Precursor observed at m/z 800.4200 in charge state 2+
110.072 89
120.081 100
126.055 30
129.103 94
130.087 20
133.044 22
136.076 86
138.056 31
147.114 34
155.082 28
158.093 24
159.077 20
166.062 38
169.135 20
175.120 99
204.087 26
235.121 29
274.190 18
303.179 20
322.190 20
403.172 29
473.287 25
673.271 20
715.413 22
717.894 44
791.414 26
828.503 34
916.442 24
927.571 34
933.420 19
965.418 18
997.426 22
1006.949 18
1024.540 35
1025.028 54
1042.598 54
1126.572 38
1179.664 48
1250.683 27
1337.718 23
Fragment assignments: 175.120 [y1]; 473.287 [y5]; 715.413 [y7]; 828.503 [y8]; 927.571 [y9]; 1042.598 [y10]; 1179.664 [y11]; 1250.683 [y12]; 1337.718 [y13]; 717.894 [y14^2]; 166.062 [b1]; 673.271 [b6]; 158.093 [y1-NH3]; 403.172 [b4-H2O]; 235.121 [a2]; 791.414 [p-H2O^2]; 159.077 [internal-SA]; 110.072 [H immonium]
Peptide call: [+27.9949]-HPSAHDVILEGAGLR
Chance of being right: 90%
Close rivals: -
Chemical formula: C69H110N22O22
Monoisotopic mass: 1598.8165 Da
Matched intensity: 47%
Cleavages seen: 10 of 14
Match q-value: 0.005
Source protein: Laminin subunit gamma-2 (LAMC2, Q13753)
Protein positions: 281-295
Species: Homo sapiens
Precursor neutral mass: 1598.825 Da
Order taken from the database: L9-E10, G11-L14

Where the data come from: The material is from Homo sapiens. The proteins underwent trypsin digestion. Data acquired on Q Exactive HF.